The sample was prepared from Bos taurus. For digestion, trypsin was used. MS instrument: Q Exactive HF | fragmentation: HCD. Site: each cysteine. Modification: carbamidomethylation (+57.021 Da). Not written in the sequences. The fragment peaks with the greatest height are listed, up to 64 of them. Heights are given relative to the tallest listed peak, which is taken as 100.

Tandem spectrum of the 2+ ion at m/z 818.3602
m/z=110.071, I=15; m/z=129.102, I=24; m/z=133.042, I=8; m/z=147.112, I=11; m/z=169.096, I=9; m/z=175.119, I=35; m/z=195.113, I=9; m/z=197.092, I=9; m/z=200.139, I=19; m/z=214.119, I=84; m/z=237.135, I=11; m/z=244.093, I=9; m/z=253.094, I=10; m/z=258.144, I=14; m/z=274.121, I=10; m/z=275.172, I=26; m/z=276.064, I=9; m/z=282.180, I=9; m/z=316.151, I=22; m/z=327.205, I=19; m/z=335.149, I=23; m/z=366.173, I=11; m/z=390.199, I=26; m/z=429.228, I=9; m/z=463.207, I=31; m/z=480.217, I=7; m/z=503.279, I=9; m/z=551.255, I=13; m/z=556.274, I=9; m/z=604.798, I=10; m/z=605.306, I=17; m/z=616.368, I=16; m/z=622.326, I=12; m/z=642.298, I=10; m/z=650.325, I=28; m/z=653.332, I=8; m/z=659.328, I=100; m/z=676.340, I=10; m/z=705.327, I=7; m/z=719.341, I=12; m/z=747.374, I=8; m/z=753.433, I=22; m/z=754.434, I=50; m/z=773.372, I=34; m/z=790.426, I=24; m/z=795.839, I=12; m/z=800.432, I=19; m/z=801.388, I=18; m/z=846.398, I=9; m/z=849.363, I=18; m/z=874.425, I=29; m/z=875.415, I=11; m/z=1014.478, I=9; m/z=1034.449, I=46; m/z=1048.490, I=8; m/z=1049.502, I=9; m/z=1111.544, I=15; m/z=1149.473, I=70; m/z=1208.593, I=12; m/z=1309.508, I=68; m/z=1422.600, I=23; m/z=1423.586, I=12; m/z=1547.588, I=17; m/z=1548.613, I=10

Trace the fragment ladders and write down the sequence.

Taking the precursor at m/z 818.3602 with its charge of 2+, we get a neutral mass of 1634.706 Da.

y-ion series, C-terminus onward, starting at 19.018 (water plus a proton):
y1 175.119: +156.101 = R
y2 335.149: +160.030 = C(+57.02)
y3 463.207: +128.058 = Q
y5 659.328: +196.121 = a gap that could be P + V
y6 773.372: +114.044 = N
y7 874.425: +101.053 = T
y8 1034.449: +160.024 = C(+57.02)
y9 1149.473: +115.024 = D
y10 1309.508: +160.035 = C(+57.02)
y11 1422.600: +113.092 = L/I
Subtracting the last y ion from MH+: 213.11 = a gap that could be G + R, or N + V

b series, N-terminal residue first, counted from a proton (1.007):
b2 214.119: +213.112 = a gap that could be G + R, or N + V
b3 327.205: +113.086 = L/I

Sequence with mass gaps: [213.112 Da]LCDCTN[196.121 Da]QCR. L is written for L/I.

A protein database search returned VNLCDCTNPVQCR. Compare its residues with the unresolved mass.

VN accounts for the 213.112 gap (calc. 213.111).
PV accounts for the 196.121 gap (calc. 196.121).
Peptide mass: 1634.696 Da (calculated).

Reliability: 0.99
Assignments:
y5: 659.328
b2: 214.119
y9: 1149.473
y10: 1309.508
y8: 1034.449
y1: 175.119
y6: 773.372
y3: 463.207
y7: 874.425
y2: 335.149
y11: 1422.600
b3: 327.205
y5-NH3: 642.298
int. LC: 274.121
int. CD: 276.064
b2-NH3: 197.092
immonium C(cam): 133.042